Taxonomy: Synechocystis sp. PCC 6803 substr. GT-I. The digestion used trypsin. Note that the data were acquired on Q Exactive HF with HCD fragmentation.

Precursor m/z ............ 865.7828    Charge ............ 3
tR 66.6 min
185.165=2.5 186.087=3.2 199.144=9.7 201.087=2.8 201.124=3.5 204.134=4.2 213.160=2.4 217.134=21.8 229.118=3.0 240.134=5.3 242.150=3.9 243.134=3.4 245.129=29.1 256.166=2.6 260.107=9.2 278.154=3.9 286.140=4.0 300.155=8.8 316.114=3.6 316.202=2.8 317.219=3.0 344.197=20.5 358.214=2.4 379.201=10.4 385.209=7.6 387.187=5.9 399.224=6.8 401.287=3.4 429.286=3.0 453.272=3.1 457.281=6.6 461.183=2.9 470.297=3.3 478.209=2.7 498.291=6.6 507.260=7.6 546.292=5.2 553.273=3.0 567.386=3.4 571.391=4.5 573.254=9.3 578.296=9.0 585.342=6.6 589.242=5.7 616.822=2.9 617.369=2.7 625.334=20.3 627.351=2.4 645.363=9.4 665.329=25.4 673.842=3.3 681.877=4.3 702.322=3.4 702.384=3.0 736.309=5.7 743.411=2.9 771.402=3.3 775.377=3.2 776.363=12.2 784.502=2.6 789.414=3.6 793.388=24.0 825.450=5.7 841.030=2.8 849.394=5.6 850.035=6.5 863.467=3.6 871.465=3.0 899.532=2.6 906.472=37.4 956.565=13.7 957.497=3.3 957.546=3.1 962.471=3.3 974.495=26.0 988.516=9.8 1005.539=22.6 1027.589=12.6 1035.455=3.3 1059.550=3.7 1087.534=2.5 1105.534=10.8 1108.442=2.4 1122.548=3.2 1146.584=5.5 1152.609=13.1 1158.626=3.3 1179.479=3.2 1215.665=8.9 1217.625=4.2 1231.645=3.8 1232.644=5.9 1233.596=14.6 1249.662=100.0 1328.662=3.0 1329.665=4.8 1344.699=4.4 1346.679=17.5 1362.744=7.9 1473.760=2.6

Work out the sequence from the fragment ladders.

Taking the precursor at m/z 865.7828 with its charge of 3+, we get a neutral mass of 2594.327 Da.

We read the y series from the C-terminus, starting from water plus a proton (19.018):
y2 278.154: +259.136 = a gap that may be K + M (this step gives no order)
y3 379.201: +101.047 = T
y4 507.260: +128.059 = Q
y5 578.296: +71.036 = A
y6 665.329: +87.033 = S
y7 793.388: +128.059 = Q
y8 906.472: +113.084 = L/I
y9 1005.539: +99.067 = V
y10 1152.609: +147.070 = F
y11 1249.662: +97.053 = P
y12 1362.744: +113.082 = L/I
What remains between the final y ion and the whole peptide (MH+)? 1232.59 = an unassigned stretch

b series read N-terminus first; origin at a proton (1.007):
b2 199.144: +198.137 = tentatively V + V
b3 256.166: +57.022 = G
b4 385.209: +129.043 = E
b5 498.291: +113.082 = L/I
b6 645.363: +147.072 = F
b7 702.384: +57.021 = G
b8 789.414: +87.030 = S
b10 974.495: +185.081 = a gap that may be A + N, or G + Q (this step gives no order)
b11 1105.534: +131.039 = M
b12 1233.596: +128.062 = Q
b13 1346.679: +113.083 = L/I

These steps get as far as [198.137]GELFGS[185.081]MQLPFVLQSAQT[259.136], leaving the gaps open. L stands for leucine or isoleucine, which have the same mass.

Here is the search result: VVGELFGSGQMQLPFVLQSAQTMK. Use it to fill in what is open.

198.137: VV, 198.137 by calculation
185.081: GQ, 185.080 by calculation
259.136: MK, 259.135 by calculation
Whole peptide: calculated 2594.324 Da, measured 2594.327.

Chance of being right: 0.99
Explained peaks:
int VL-CO: 185.17
int GQ: 186.09
b2+: 199.14
int VL: 213.16
int QL: 242.15
int EL: 243.13
y4-H2O++: 245.13
b3+: 256.17
int QM: 260.11
y2+: 278.15
int VGE: 286.14
int PFV: 344.20
int LPF: 358.21
y3+: 379.20
b4+: 385.21
int VGEL: 399.22
int LPFV: 457.28
a5+: 470.30
b5+: 498.29
y4+: 507.26
y5+: 578.30
int PFVLQ: 585.34
y11-NH3++: 616.82
a6+: 617.37
y11++: 625.33
b6-H2O+: 627.35
b6+: 645.36
y6+: 665.33
y12++: 681.88
b7+: 702.38
b8-H2O+: 771.40
y7-H2O+: 775.38
y7-NH3+: 776.36
b8+: 789.41
y7+: 793.39
y8+: 906.47
b10+: 974.50
y9-NH3+: 988.52
y9+: 1005.54
b11-H2O+: 1087.53
b11+: 1105.53
y10+: 1152.61
y11-H2O+: 1231.65
y11-NH3+: 1232.64
b12+: 1233.60
y11+: 1249.66
b13-H2O+: 1328.66
b13-H2O+ isotope: 1329.67
b13+: 1346.68
y12+: 1362.74
Likely co-fragmented peptide: EVASGLM[Oxidation]SSDDAAEASAYFDFVIGK (3+, m/z 866.06): y2+ 204.13, b2+ 229.12, b3+ 300.16, y3+ 317.22, b4+ 387.19, y7+ 825.45, y9+ 1059.55, b11+ 1108.44, y10+ 1146.58, b12+ 1179.48, y11+ 1217.63